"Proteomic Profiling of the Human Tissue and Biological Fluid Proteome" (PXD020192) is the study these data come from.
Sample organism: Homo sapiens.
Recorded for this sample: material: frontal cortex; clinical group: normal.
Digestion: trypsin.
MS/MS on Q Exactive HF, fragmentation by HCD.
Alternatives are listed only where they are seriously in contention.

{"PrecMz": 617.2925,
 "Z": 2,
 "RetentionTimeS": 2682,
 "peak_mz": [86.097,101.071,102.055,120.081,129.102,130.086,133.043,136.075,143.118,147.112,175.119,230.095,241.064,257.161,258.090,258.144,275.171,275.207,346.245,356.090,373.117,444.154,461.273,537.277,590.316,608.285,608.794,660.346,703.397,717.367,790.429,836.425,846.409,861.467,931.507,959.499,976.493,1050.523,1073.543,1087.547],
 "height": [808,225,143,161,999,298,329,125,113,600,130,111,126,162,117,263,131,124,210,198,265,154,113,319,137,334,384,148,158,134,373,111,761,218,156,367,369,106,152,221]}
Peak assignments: 86.10 [Imm-L/I], 102.06 [Imm-E], 129.10 [y1-H2O], 130.09 [y1-NH3], 133.04 [a1], 147.11 [y1], 230.10 [a2], 258.09 [b2], 275.21 [y2], 346.25 [y3], 373.12 [b3], 444.15 [b4], 461.27 [y4], 537.28 [y10++], 590.32 [y5], 608.29 [prec-H2O++], 703.40 [y6], 790.43 [y7], 861.47 [y8], 976.49 [y9], 1073.54 [y10]
Leading candidate: C(cam)PDASLEDAKK
Posterior probability: 99%
Alternative assignments: nothing close
PTMs: carbamidomethylation on C1
Elemental formula: C50H84N14O20S
Calculated monoisotopic mass: 1232.5707 Da
Explained intensity: 61%
Cleavages seen: 10 of 10
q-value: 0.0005
Protein match: Parkinson disease protein 7 (PARK7, Q99497)
Residues: 53-63
Precursor neutral mass: 1232.570 Da
Termini: one end was not made by the enzyme
Order taken from the database: none